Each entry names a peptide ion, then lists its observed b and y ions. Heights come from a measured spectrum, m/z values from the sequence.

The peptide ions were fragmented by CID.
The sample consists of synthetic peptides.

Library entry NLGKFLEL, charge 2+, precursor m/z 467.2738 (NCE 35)
132.102 1 y1
207.129 1 b4(2+)
228.134 29 b2
261.145 3 y2
285.156 1 b3
325.200 1 y5(2+)
337.205 1 b6(2+)
353.710 1 y6(2+)
374.229 1 y3
401.727 12 b7(2+)
410.252 6 y7(2+)
413.251 2 b4
521.297 3 y4
560.319 1 b5
649.392 2 y5
673.403 9 b6
706.413 100 y6
802.446 19 b7
819.497 1 y7

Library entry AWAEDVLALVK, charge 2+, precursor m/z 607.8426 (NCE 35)
246.181 5 y2
258.124 33 b2
272.197 1 y5(2+)
329.161 8 b3
359.265 8 y3
379.245 1 y7(2+)
430.302 20 y4
458.203 6 b4
479.284 2 y9(2+)
543.386 11 y5
572.324 8 y10(2+)
573.230 4 b5
642.455 6 y6
672.299 6 b6
757.482 17 y7
785.383 13 b7
856.420 7 b8
886.524 29 y8
957.562 100 y9
969.504 10 b9
1068.572 12 b10
1143.641 1 y10

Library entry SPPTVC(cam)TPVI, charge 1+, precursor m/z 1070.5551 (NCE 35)
328.223 6 y3
383.193 1 b4
429.271 3 y4
482.261 17 b5
589.301 12 y5
642.292 20 b6
688.370 2 y6
743.339 100 b7
789.417 1 y7
840.392 4 b8
886.470 26 y8
939.460 66 b9
983.523 9 y9

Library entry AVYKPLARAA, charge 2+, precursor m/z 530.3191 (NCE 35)
161.092 1 y2
171.113 1 b2
251.161 1 y5(2+)
280.166 1 b5(2+)
299.687 2 y6(2+)
317.193 1 y3
334.176 4 b3
336.708 1 b6(2+)
363.735 7 y7(2+)
372.226 1 b7(2+)
388.230 2 y4
445.266 15 y8(2+)
450.277 7 b8(2+)
462.271 2 b4
485.795 14 b9(2+)
494.801 18 y9(2+)
501.314 2 y5
559.324 1 b5
598.367 100 y6
672.408 1 b6
726.462 9 y7
743.445 1 b7
889.525 7 y8
899.546 1 b8
988.594 1 y9

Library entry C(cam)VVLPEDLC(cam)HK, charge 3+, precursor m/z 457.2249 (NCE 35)
147.113 1 y1
260.106 16 b2
279.147 8 y4(2+)
284.172 1 y2
336.660 12 y5(2+)
359.175 7 b3
401.182 3 y6(2+)
444.202 6 y3
449.708 76 y7(2+)
472.259 7 b4
506.250 32 y8(2+)
555.784 100 y9(2+)
557.286 9 y4
569.312 2 b5
605.318 6 y10(2+)
612.281 2 b10(2+)
672.313 8 y5
698.354 2 b6
801.356 2 y6
813.381 3 b7
898.409 11 y7
1011.493 1 y8
1086.496 1 b9

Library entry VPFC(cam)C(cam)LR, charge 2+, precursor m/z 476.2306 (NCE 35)
175.119 1 y1
197.128 3 b2
288.203 1 y2
304.636 1 y4(2+)
344.197 2 b3
378.170 11 y5(2+)
426.696 100 y6(2+)
448.234 8 y3
504.228 1 b4
608.264 9 y4
664.258 1 b5
755.333 15 y5
777.342 1 b6
852.385 5 y6

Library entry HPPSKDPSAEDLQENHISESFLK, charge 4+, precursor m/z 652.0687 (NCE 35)
204.136 1 y3(2+)
210.106 1 b4(2+)
235.119 6 b2
260.197 2 y2
274.153 3 b5(2+)
306.487 1 b9(3+)
312.174 1 y5(2+)
331.666 3 b6(2+)
332.172 2 b3
349.502 2 b10(3+)
355.690 2 y6(2+)
358.857 2 y9(3+)
380.193 3 b7(2+)
387.844 1 b11(3+)
401.872 2 y10(3+)
407.265 3 y3
412.232 4 y7(2+)
419.204 1 b4
425.539 2 b12(3+)
444.558 1 y11(3+)
459.227 1 b9(2+)
468.225 3 b13(3+)
480.761 5 y8(2+)
482.253 4 y12(3+)
494.297 4 y4
511.239 5 b14(3+)
520.595 7 y13(3+)
537.783 8 y9(2+)
547.299 6 b5
549.253 5 b15(3+)
563.609 12 y14(3+)
581.262 10 b11(2+)
587.288 8 y15(3+)
616.299 9 y16(3+)
623.340 59 y5
637.804 100 b12(2+)
661.645 2 b18(3+)
662.326 6 b6
686.992 5 y18(3+)
701.833 5 b13(2+)
704.659 4 b19(3+)
710.372 17 y6
722.875 15 y12(2+)
729.690 4 y19(3+)
758.701 5 y20(3+)
759.378 10 b7
766.355 10 b14(2+)
780.389 9 y13(2+)
791.052 32 y21(3+)
820.387 8 b22(3+)
823.376 93 b15(2+)
823.403 93 y22(3+)
823.456 93 y7
844.910 13 y14(2+)
846.410 4 b8
880.429 23 y15(2+)
891.906 3 b16(2+)
923.945 14 y16(2+)
948.448 4 b17(2+)
960.515 1 y8
972.471 16 y17(2+)
1029.984 1 y18(2+)
1046.490 1 b10
1074.558 2 y9
1137.548 1 y20(2+)
1186.074 1 y21(2+)
1203.600 2 y10
1234.601 1 y22(2+)
1331.659 1 y11

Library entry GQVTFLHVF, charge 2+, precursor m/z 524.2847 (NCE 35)
166.086 5 y1
186.087 41 b2
258.152 1 y4(2+)
265.155 6 y2
285.156 33 b3
382.211 1 y6(2+)
386.203 14 b4
392.211 1 b7(2+)
402.214 22 y3
431.745 4 y7(2+)
441.745 7 b8(2+)
495.774 2 y8(2+)
515.298 100 y4
533.272 4 b5
646.356 13 b6
662.366 25 y5
763.414 97 y6
783.415 10 b7
862.482 65 y7
882.483 14 b8

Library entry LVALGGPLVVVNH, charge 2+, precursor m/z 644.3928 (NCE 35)
213.160 12 b2
270.120 3 y2
284.197 24 b3
369.188 20 y3
389.235 1 y7(2+)
397.281 14 b4
417.745 1 y8(2+)
446.256 2 y9(2+)
454.302 10 b5
468.257 28 y4
502.798 7 y10(2+)
511.324 12 b6
538.317 49 y11(2+)
567.325 5 y5
587.851 4 y12(2+)
608.377 3 b7
680.409 1 y6
721.461 3 b8
777.462 29 y7
820.529 18 b9
834.483 39 y8
891.505 100 y9
919.598 8 b10
1004.589 18 y10
1018.666 4 b11
1075.626 26 y11
1132.709 1 b12
1174.694 1 y12

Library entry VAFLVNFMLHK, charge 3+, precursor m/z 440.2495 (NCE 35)
147.113 1 y1
171.113 7 b2
199.132 1 y3(2+)
264.652 1 y4(2+)
284.172 1 y2
318.181 1 b3
338.186 1 y5(2+)
395.207 1 y6(2+)
397.256 1 y3
431.265 1 b4
444.742 1 y7(2+)
501.284 6 y8(2+)
528.296 1 y4
530.334 1 b5
574.818 100 y9(2+)
586.818 1 b10(2+)
610.336 24 y10(2+)
644.377 1 b6
675.365 1 y5
789.408 1 y6
791.445 1 b7
888.476 1 y7